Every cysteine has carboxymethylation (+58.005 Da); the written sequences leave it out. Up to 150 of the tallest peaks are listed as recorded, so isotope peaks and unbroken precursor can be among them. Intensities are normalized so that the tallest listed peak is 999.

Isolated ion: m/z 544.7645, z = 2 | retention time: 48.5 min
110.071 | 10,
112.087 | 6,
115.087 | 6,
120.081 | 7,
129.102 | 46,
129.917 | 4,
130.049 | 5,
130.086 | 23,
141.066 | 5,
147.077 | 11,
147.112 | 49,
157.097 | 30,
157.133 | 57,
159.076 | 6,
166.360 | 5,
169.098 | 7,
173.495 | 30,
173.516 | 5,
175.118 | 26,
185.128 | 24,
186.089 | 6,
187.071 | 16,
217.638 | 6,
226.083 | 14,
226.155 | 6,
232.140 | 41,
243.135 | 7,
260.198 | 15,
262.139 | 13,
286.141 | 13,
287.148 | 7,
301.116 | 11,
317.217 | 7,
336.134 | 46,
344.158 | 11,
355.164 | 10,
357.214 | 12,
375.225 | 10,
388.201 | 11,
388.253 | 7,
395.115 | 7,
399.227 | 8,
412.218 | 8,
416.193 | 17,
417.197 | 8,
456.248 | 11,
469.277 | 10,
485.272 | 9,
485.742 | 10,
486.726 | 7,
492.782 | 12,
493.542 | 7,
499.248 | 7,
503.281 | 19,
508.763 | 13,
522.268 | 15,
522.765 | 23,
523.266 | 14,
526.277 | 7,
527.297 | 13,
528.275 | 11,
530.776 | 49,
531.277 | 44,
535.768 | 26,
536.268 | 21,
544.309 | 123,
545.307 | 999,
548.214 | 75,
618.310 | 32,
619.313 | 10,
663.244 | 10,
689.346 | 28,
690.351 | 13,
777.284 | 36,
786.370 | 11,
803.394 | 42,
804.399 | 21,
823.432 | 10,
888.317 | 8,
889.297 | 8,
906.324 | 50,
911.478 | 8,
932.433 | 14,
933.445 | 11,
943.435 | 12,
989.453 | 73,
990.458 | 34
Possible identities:
1) VGENADS[+27.9949]QIK 90%
Modified residues: formylation on S7; Molecular formula: C44H73N13O19; Calculated mass: 1087.5146 Da; Error: -0.1 ppm; Bonds covered: 9 of 9; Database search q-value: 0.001; Protein's organism: Homo sapiens; Neutral mass: 1087.514 Da
Interpreted peaks: y1+ at 147.112; y2+ at 260.198; y3+ at 388.253; y4+ at 503.281; y5+ at 618.310; y6+ at 689.346; y7+ at 803.394; y8+ at 932.433; y9+ at 989.453; b2+ at 157.097; b3+ at 286.141; y1-NH3+ at 130.086; y4-H2O+ at 485.272; y7-NH3+ at 786.370; a2+ at 129.102; internal GEN at 301.116; y5+ iso1 at 619.313; y6+ iso1 at 690.351; y7+ iso1 at 804.399; y9+ iso1 at 990.458

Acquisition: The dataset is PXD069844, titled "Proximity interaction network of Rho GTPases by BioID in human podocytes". The sample derives from Homo sapiens. The sample: material: immortalized podocytes, streptavidin pulldown; treatment: BioID bait Rac1; genotype: wild type. Cleaved with trypsin. Instrument of acquisition: Orbitrap Fusion.